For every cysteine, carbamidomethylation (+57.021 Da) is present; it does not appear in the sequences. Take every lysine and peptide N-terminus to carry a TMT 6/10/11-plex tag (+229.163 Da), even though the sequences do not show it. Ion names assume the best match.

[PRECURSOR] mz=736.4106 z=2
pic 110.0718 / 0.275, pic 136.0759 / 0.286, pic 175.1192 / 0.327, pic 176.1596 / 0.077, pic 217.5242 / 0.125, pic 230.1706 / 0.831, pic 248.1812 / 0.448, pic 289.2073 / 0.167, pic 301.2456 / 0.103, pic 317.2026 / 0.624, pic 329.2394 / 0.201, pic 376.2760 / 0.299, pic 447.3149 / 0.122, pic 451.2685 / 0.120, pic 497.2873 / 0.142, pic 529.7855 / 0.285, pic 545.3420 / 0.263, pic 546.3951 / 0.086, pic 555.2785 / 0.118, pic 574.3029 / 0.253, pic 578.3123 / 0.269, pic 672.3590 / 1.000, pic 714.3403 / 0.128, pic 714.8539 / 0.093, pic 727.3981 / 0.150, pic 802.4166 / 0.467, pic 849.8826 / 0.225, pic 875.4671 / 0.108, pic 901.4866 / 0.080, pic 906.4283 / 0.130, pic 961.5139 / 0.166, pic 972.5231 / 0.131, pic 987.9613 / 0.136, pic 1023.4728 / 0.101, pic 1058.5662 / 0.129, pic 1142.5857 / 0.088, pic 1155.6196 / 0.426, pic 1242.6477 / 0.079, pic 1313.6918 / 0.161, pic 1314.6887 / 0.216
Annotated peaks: 175.1192 y1 | 545.3420 y5 | 961.5139 y9 | 1058.5662 y10 | 529.7855 y10^2+ | 1155.6196 y11 | 578.3123 y11^2+ | 317.2026 b1 | 289.2073 a1 | 727.3981 precursor-18^2+ | 230.1706 intact tag
ID: SPPPGFDSVIAR [90%]
Mods: only the fixed ones
Bonds covered: 5 of 11
Protein's organism: Rattus norvegicus
Measured neutral mass: 1470.807 Da
Stretches of unproven order: P4-D7, S8-A11

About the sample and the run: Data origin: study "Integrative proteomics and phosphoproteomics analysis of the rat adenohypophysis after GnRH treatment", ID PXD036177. The sample was taken from Rattus norvegicus. The sample: material: adenohypophysis; multiplexed conditions: negative control and GnRH (gonadorelin) treated. The protease used was trypsin. Instrument and fragmentation method: Q Exactive HF, HCD.